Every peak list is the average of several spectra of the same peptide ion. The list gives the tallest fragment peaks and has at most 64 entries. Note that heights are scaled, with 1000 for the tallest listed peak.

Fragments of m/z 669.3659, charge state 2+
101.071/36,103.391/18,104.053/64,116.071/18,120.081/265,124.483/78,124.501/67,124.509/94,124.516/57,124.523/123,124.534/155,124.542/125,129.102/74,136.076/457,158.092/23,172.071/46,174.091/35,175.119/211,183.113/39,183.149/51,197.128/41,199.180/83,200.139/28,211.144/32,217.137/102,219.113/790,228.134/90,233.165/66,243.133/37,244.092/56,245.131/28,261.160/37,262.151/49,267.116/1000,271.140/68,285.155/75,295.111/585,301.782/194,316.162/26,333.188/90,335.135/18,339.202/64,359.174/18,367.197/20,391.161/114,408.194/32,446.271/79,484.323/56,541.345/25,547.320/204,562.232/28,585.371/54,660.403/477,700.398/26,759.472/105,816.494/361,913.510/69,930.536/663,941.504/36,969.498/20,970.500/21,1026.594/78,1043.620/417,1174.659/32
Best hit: YMINGVLTLASR
Confidence: 99%
Other possibilities: none
Modified residues: none | Theoretical neutral mass: 1336.7173 Da | Share of listed intensity explained: 65% | Stretches of unproven order: none
Peak assignments:
* 104.053 = immonium M
* 136.076 = immonium Y
* 158.092 = y1-NH3
* 172.071 = internal NG
* 175.119 = y1
* 200.139 = internal IN-CO
* 217.137 = internal MI-CO
* 228.134 = internal IN
* 245.131 = internal MI
* 262.151 = y2
* 267.116 = a2
* 271.140 = internal NGV
* 285.155 = internal ING
* 295.111 = b2
* 316.162 = y3-NH3
* 333.188 = y3
* 359.174 = internal MIN
* 408.194 = b3
* 446.271 = y4
* 547.320 = y5
* 562.232 = b5-NH3
* 660.403 = y6
* 759.472 = y7
* 816.494 = y8
* 913.510 = y9-NH3
* 930.536 = y9
* 1026.594 = y10-NH3
* 1043.620 = y10
* 1174.659 = y11

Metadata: Sample organism: Escherichia coli. Fragmentation | HCD.